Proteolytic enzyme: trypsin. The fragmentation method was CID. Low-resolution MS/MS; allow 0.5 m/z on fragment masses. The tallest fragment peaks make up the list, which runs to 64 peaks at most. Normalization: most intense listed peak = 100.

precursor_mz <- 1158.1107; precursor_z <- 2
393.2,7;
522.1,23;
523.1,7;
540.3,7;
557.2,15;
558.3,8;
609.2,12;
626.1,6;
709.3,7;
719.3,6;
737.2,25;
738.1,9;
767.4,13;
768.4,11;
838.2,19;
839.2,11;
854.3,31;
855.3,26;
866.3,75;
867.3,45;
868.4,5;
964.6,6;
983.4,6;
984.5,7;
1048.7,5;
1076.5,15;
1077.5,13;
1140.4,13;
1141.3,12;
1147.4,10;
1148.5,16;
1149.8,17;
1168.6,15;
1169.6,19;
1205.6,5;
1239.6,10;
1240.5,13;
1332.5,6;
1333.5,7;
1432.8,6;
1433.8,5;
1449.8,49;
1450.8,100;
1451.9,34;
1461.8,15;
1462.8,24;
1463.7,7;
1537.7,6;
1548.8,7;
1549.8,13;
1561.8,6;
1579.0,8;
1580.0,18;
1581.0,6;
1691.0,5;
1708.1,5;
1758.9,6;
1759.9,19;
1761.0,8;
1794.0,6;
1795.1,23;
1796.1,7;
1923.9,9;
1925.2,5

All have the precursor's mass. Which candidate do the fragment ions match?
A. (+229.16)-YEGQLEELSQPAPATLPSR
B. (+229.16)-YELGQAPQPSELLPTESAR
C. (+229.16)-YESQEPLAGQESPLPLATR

C. Matched b and y ions by option: 3 for A, 3 for B and 20 for C.

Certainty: 0.99
Fragment annotation: 866.3 [b5]; 1449.8 [y14]; 867.3 [b5 M+1]; 854.3 [y8]; 737.2 [b4]; 522.1 [b2]; 838.2 [a5]; 1149.8 [precursor-NH3(2+)]; 1168.6 [y11]; 1461.8 [b11]; 1076.5 [b7]; 557.2 [y5]; 767.4 [y7]; 1077.5 [b7 M+1]; 609.2 [b3]; 1239.6 [y12]; 1147.4 [b8]; 738.1 [b4 M+1]; 393.2 [b1]; 709.3 [a4]; 540.3 [y5-NH3]; 523.1 [b2 M+1]; 983.4 [y9]; 1758.9 [b14]; 719.3 [b4-H2O]; 1332.5 [b10]; 1561.8 [y15-NH3]